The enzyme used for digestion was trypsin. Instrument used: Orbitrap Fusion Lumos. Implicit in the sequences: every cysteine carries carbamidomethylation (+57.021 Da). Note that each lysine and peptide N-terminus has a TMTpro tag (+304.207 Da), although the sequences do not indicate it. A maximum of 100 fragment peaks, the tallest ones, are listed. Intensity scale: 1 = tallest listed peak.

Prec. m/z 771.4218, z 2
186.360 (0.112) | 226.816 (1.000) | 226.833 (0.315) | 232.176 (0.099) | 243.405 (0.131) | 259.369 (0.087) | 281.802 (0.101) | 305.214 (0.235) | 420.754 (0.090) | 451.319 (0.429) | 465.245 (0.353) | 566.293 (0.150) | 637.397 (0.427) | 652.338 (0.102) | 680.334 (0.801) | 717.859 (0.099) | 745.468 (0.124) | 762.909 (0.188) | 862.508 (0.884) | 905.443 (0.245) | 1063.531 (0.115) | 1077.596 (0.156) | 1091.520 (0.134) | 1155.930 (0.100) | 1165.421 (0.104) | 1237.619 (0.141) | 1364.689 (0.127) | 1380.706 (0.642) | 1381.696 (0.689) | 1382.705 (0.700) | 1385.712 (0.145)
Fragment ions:
451.319 → y1
637.397 → y2
862.508 → y4
1077.596 → y6
465.245 → b1
566.293 → b2
680.334 → b3
905.443 → b5
1091.520 → b6
652.338 → a3
1063.531 → a6
762.909 → parent-NH3 2+
305.214 → tag ion
Best match: CTNPQWK - 0.99
Matched intensity: 47%
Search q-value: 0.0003
Precursor neutral mass: 1540.829 Da
Order not fixed by the main ion series: P4-Q5